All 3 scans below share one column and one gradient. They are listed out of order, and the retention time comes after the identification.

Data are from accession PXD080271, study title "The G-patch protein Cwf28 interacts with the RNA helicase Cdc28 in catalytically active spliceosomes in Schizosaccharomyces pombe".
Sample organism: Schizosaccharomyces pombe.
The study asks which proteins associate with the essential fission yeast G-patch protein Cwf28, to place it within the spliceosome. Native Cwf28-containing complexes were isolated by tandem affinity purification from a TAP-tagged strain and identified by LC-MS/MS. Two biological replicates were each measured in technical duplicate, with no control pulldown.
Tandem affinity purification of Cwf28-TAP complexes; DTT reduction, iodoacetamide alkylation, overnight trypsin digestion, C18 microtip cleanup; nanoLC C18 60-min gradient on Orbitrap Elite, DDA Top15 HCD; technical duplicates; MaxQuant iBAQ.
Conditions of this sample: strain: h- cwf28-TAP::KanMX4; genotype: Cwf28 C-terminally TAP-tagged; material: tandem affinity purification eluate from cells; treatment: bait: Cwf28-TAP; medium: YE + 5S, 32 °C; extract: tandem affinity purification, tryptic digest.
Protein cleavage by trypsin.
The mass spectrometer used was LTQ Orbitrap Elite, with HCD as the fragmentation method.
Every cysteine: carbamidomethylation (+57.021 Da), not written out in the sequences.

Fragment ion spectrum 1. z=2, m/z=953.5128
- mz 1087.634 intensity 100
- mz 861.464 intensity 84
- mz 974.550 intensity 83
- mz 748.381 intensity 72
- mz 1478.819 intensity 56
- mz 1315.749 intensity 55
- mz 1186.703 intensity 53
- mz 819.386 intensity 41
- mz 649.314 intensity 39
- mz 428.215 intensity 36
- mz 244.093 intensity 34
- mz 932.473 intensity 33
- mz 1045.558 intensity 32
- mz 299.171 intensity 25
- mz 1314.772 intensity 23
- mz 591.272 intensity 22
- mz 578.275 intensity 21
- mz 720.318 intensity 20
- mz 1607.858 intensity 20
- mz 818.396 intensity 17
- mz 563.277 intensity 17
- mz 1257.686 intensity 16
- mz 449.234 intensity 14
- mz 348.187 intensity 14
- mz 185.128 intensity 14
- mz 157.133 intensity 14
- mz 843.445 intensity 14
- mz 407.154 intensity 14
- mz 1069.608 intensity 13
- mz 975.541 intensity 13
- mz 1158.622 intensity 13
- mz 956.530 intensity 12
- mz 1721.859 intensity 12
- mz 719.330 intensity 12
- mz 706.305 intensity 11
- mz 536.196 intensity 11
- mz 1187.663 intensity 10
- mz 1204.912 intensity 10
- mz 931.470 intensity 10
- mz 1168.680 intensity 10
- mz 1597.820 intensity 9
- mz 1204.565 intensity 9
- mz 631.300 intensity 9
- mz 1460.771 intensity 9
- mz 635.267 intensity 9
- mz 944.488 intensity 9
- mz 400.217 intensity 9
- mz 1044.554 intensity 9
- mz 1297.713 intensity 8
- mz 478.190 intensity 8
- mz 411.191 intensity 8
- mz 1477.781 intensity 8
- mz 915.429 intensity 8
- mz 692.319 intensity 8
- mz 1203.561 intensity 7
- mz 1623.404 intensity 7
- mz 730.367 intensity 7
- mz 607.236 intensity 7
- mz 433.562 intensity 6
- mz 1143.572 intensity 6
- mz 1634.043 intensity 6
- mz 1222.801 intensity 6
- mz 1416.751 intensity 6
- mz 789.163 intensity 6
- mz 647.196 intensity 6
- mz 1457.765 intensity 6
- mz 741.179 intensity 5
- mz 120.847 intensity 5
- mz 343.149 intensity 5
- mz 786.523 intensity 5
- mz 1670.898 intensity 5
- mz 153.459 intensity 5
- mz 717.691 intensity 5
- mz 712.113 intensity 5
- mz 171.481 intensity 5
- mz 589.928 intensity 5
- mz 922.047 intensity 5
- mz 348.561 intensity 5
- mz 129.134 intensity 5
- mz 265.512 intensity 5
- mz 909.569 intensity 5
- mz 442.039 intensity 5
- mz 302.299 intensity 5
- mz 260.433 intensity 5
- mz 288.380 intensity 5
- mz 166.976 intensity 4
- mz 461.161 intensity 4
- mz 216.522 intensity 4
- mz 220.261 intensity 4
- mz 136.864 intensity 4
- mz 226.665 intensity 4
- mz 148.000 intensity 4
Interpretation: AINEYQ[+0.9840]VLLIVAETGSGK
Estimated probability: 99%
Peak identities: {"348.187": "y(4)", "449.234": "y(5)", "578.275": "y(6)", "649.314": "y(7)", "748.381": "y(8)", "861.464": "y(9)", "974.550": "y(10)", "1087.634": "y(11)", "1186.703": "y(12)", "1315.749": "y(13)", "1478.819": "y(14)", "1607.858": "y(15)", "185.128": "b(2)", "299.171": "b(3)", "428.215": "b(4)", "591.272": "b(5)", "720.318": "b(6)", "819.386": "b(7)", "932.473": "b(8)", "1045.558": "b(9)", "631.300": "y(7)-H2O", "730.367": "y(8)-H2O", "843.445": "y(9)-H2O", "956.530": "y(10)-H2O", "1168.680": "y(12)-H2O", "411.191": "b(4)-NH3", "157.133": "a(2)", "400.217": "a(4)", "563.277": "a(5)", "692.319": "a(6)", "244.093": "internal NE", "407.154": "internal NEY", "536.196": "internal NEYQ[+0.9840]"}
Eluted at 71.9 min

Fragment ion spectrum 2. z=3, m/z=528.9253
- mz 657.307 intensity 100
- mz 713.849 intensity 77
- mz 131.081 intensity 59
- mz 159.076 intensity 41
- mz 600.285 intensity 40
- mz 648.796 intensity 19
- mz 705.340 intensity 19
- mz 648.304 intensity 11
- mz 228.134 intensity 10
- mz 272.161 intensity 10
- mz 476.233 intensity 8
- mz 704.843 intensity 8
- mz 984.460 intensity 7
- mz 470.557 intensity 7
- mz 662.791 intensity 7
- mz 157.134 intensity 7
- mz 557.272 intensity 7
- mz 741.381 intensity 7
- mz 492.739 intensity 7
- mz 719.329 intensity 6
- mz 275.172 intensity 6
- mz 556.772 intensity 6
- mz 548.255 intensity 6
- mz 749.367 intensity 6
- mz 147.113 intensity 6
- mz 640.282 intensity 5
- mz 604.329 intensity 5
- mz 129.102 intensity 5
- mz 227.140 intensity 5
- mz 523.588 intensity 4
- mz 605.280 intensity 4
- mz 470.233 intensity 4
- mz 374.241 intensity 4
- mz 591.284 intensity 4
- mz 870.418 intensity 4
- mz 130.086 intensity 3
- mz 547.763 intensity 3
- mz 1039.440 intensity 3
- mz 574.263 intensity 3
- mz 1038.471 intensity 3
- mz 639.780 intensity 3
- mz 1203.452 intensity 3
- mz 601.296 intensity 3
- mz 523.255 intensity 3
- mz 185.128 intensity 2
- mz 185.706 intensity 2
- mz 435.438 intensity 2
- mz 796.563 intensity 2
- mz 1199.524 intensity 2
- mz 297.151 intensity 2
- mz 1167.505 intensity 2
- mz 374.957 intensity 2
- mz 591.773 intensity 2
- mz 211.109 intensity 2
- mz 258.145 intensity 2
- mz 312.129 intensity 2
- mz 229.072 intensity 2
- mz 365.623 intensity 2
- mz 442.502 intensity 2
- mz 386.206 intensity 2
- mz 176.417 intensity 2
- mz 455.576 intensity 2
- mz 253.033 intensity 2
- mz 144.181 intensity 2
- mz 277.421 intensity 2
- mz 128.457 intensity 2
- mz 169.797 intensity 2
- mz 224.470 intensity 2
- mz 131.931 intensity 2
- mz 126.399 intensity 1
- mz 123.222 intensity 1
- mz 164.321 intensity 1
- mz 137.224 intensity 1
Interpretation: SALNSQNEHTEVQK
Estimated probability: 99%
Peak identities: {"147.113": "y(1)", "275.172": "y(2)", "374.241": "y(3)", "604.329": "y(5)", "741.381": "y(6)", "870.418": "y(7)", "984.460": "y(8)", "492.739": "y(8)²⁺", "556.772": "y(9)²⁺", "600.285": "y(10)²⁺", "657.307": "y(11)²⁺", "713.849": "y(12)²⁺", "476.233": "y(12)³⁺", "749.367": "y(13)²⁺", "159.076": "b(2)", "272.161": "b(3)", "386.206": "b(4)", "601.296": "b(6)", "129.102": "y(1)-H2O", "130.086": "y(1)-NH3", "258.145": "y(2)-NH3", "547.763": "y(9)-H2O²⁺", "548.255": "y(9)-NH3²⁺", "591.284": "y(10)-H2O²⁺", "591.773": "y(10)-NH3²⁺", "648.304": "y(11)-H2O²⁺", "648.796": "y(11)-NH3²⁺", "704.843": "y(12)-H2O²⁺", "705.340": "y(12)-NH3²⁺", "131.081": "a(2)", "523.255": "p-NH3³⁺", "157.134": "internal AL-CO", "185.128": "internal AL", "228.134": "internal LN", "523.588": "p-NH3³⁺ isotope", "557.272": "y(9)²⁺ isotope"}
Eluted at 30.1 min

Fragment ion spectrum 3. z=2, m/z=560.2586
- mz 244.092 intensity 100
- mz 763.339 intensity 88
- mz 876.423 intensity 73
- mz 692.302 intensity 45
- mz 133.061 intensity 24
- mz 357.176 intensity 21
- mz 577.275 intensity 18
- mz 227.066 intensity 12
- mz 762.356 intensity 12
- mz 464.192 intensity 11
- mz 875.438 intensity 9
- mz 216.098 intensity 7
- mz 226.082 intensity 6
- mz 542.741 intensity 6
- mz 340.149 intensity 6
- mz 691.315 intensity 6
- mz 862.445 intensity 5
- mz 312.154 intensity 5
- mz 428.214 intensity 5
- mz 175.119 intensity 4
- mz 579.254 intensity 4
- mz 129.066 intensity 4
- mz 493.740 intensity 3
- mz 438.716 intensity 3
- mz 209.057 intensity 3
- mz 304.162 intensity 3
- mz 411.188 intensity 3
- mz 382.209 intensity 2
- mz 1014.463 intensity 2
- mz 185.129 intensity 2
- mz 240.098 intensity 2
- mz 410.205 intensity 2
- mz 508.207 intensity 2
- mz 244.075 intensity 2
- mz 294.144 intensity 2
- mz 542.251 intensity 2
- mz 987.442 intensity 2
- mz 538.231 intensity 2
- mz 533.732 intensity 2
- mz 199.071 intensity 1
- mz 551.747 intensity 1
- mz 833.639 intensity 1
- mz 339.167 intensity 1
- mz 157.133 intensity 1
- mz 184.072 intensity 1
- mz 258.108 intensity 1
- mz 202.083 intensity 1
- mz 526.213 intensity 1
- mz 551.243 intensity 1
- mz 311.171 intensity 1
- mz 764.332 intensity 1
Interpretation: DQLAN[+0.9840]LCER
Estimated probability: 99%
Peak identities: {"175.119": "y(1)", "304.162": "y(2)", "464.192": "y(3)", "577.275": "y(4)", "692.302": "y(5)", "763.339": "y(6)", "876.423": "y(7)", "438.716": "y(7)²⁺", "244.092": "b(2)", "357.176": "b(3)", "428.214": "b(4)", "493.740": "y(8)-H2O²⁺", "226.082": "b(2)-H2O", "227.066": "b(2)-NH3", "339.167": "b(3)-H2O", "340.149": "b(3)-NH3", "410.205": "b(4)-H2O", "411.188": "b(4)-NH3", "526.213": "b(5)-NH3", "216.098": "a(2)", "551.747": "p-NH3²⁺", "157.133": "internal LA-CO", "185.129": "internal LA"}
Eluted at 46.1 min